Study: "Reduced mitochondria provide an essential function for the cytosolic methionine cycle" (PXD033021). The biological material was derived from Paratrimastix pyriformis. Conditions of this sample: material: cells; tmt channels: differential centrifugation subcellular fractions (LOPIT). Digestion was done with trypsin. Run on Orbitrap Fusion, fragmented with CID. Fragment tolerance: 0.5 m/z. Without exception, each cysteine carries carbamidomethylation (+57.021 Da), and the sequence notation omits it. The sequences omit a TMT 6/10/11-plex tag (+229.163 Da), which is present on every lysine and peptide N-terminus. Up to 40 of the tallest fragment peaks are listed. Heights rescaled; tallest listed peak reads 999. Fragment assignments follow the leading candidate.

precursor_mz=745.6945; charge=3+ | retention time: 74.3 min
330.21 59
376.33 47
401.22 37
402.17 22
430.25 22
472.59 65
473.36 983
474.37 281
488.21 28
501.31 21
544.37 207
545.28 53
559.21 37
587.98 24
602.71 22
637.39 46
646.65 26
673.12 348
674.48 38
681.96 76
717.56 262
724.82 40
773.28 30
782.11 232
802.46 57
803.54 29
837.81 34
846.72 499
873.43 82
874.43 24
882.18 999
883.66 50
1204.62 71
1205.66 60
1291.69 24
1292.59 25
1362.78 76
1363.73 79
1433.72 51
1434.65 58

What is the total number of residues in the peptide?
17 residues.

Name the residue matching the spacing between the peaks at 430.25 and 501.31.
The step is 71.06; alanine (A) has residue mass 71.04 and matches it.

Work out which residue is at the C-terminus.
K, lysine.

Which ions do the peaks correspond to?
376.33 = y1 | 473.36 = y2 | 544.37 = y3 | 802.46 = y5 | 873.43 = y6 | 430.25 = b2 | 501.31 = b3 | 1204.62 = b9 | 602.71 = b9^2 | 1291.69 = b10 | 1362.78 = b11 | 681.96 = b11^2 | 1433.72 = b12 | 717.56 = b12^2 | 782.11 = b13^2 | 846.72 = b14^2 | 882.18 = b15^2 | 637.39 = b10-18^2 | 673.12 = b11-18^2 or y4 | 474.37 = y2+i | 545.28 = y3+i | 803.54 = y5+i | 874.43 = y6+i | 1205.66 = b9+i | 1363.73 = b11+i

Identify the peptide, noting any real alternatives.
SIANDDDDESAAEEAPK, 99%